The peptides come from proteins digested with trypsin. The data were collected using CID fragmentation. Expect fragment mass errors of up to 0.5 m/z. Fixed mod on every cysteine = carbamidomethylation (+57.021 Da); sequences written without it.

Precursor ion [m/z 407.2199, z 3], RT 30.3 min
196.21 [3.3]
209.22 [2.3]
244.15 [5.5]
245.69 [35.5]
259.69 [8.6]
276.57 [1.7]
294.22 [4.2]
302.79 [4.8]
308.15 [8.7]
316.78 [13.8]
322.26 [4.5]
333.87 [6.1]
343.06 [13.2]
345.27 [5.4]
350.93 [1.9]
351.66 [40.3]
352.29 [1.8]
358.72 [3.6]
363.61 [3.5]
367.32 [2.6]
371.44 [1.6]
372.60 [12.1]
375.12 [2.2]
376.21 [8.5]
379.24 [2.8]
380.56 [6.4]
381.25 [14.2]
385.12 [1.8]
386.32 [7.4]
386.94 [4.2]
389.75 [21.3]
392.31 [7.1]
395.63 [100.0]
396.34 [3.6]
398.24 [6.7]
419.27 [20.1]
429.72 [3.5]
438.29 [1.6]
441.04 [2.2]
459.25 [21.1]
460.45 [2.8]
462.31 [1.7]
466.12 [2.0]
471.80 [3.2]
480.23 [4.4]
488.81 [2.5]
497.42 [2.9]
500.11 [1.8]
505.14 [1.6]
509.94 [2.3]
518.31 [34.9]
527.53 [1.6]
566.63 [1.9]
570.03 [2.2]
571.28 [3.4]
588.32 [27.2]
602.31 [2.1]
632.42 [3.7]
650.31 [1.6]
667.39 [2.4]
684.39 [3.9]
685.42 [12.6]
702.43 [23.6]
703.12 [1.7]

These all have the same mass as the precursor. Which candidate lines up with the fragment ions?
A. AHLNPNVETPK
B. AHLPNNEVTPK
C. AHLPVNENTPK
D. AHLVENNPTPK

Answer: C (AHLPVNENTPK). Number of matched b and y ions: 7 for A, 7 for B, 17 for C and 7 for D.

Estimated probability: 0.99
Peak identities: 209.22 b2 | 244.15 y2 | 259.69 b5^2+ | 294.22 a3 | 308.15 b6-17^2+ or b6-18^2+ | 316.78 b6^2+ | 322.26 b3 | 345.27 y3 | 351.66 y6^2+ | 381.25 b7^2+ | 419.27 b4 | 459.25 y4 | 488.81 b9^2+ | 518.31 b5 | 588.32 y5 | 632.42 b6 | 702.43 y6